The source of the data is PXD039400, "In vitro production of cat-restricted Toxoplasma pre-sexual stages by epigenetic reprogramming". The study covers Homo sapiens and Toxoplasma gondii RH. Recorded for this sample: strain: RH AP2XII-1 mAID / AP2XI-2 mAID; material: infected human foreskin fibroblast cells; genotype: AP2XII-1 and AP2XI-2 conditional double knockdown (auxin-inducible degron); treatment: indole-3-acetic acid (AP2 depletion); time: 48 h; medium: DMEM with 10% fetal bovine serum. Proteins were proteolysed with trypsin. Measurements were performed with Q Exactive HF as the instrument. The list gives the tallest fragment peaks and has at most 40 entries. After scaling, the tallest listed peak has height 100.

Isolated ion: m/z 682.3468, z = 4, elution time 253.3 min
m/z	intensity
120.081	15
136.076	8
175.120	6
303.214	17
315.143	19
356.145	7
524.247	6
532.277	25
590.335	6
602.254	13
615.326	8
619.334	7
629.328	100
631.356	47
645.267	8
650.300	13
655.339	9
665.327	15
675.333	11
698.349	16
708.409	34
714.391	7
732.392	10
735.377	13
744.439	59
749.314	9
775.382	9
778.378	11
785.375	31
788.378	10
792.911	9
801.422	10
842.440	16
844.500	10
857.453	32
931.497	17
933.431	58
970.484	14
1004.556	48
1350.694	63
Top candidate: QGEPGSYFFIIHSGTFDVLVNDKR (confidence 0.90)
PTMs: none; Molecular formula: C125H184N32O37; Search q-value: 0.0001; Observed mass: 2725.358 Da; Stretches of unproven order: Q1-Y7, I10-H12, S13-V18, N21-D22
Assigned peaks: 120.081 immonium F; 136.076 immonium Y; 175.120 y1; 303.214 y2; 532.277 y4; 631.356 y5; 735.377 y13-H2O²⁺; 744.439 y6; 857.453 y15²⁺; 933.431 b17-H2O²⁺; 1004.556 y17²⁺; 1350.694 y12